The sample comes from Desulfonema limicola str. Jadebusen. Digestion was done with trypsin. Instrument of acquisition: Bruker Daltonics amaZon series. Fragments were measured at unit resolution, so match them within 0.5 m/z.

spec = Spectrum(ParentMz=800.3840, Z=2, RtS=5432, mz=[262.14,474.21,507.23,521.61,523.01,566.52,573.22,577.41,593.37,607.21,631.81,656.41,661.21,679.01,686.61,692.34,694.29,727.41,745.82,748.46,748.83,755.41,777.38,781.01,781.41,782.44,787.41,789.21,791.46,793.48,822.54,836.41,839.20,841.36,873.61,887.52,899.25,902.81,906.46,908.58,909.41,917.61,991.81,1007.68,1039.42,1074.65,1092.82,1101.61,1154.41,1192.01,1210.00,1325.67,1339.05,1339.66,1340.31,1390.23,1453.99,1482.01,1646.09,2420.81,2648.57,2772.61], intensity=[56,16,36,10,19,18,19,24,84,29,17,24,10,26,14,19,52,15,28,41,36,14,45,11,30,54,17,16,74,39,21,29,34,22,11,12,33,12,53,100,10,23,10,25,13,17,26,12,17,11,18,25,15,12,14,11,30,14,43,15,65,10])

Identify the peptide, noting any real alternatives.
{"FKDSDVTLSVMDDK": "firm, 99%"}

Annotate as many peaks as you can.
y2 at 262.14 | b5 at 593.37 | y5 at 607.21 | b6 at 692.34 | y6 at 694.29 | parent-H2O^2 at 791.46 | b7 at 793.48 | b8 at 906.46 | y8 at 908.58 | y8 isotope at 909.41 | y9 at 1007.68 | b10-H2O at 1074.65 | b10 at 1092.82 | b13 at 1453.99

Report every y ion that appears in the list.
y2, y5, y6, y8 and y9.

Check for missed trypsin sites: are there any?
1 missed: after K2.

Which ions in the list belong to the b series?
b5, b6, b7, b8, b10 and b13.

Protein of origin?
Uncharacterized protein (dnl_28460, A0A975B8D1), residues 108 to 121.